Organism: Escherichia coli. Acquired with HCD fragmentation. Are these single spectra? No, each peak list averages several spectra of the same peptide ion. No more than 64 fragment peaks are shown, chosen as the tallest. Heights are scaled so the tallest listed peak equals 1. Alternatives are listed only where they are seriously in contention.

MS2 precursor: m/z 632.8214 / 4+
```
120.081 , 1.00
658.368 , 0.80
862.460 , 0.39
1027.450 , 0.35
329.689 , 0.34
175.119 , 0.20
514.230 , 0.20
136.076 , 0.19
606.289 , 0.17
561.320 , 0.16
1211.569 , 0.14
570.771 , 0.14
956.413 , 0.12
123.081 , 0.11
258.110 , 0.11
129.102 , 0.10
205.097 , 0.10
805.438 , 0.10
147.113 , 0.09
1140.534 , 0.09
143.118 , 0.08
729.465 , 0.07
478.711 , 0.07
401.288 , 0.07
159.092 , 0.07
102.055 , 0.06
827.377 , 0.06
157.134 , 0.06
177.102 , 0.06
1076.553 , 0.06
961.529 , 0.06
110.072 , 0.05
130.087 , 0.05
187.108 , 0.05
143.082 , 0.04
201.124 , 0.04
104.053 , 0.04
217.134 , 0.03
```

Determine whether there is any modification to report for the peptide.
Yes. To be listed: carbamidomethylation on C21.

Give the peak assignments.
imm F (120.081), y5 (658.368), y7 (862.460), b10 (1027.450), y5 2+ (329.689), y1 (175.119), b10 2+ (514.230), b12 2+ (606.289), y4 (561.320), b12 (1211.569), b11 2+ (570.771), b9 (956.413), int. AAD (258.110), int. GF (205.097), y6 (805.438), b11 (1140.534), b9 2+ (478.711), y3 (401.288), imm E (102.055), b8 (827.377), int. GF-CO (177.102), y9 (1076.553), y8 (961.529), imm H (110.072), int. AA (143.082), imm M (104.053)

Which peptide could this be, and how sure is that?
SGIAHTMEEALAVAADVGFPC[Carbamidomethyl]IIR
Confidence: secure
Could also be: nothing close